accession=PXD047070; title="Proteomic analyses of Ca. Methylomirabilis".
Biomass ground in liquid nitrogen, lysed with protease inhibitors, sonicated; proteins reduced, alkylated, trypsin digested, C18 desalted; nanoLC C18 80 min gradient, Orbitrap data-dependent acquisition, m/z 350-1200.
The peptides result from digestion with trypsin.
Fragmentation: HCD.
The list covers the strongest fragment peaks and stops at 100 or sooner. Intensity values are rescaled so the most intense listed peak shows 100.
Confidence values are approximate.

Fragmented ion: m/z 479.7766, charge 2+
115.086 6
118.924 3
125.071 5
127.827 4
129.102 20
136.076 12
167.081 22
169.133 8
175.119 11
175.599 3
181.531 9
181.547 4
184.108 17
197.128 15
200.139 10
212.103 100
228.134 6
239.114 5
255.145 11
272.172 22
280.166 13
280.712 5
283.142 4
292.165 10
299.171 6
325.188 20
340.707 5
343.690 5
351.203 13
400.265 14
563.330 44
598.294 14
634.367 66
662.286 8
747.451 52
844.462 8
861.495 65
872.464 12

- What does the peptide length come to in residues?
  A total of 8 residues.

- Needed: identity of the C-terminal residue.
  R = arginine.

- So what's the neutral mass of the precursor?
  957.539 Da, which is the difference m/z − 1.00728 multiplied by 2.

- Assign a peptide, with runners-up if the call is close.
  {"PNLAYKPR": "99%"}

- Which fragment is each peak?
  136.076 imm Y; 175.119 y1+; 184.108 a2+; 200.139 int NL-CO; 212.103 b2+; 228.134 int NL; 255.145 y2-NH3+; 272.172 y2+; 292.165 int YK; 299.171 int NLA; 325.188 b3+; 400.265 y3+; 563.330 y4+; 634.367 y5+; 747.451 y6+; 844.462 y7-NH3+; 861.495 y7+

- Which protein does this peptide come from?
  Glutamine synthetase (glnA, D5MN16, Methylomirabilis oxygeniifera), residues 75 to 82; it is shared, with other genes numbering 1.

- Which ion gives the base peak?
  m/z 212.103 = b2+; the first 2 residues (PN), charge 1+.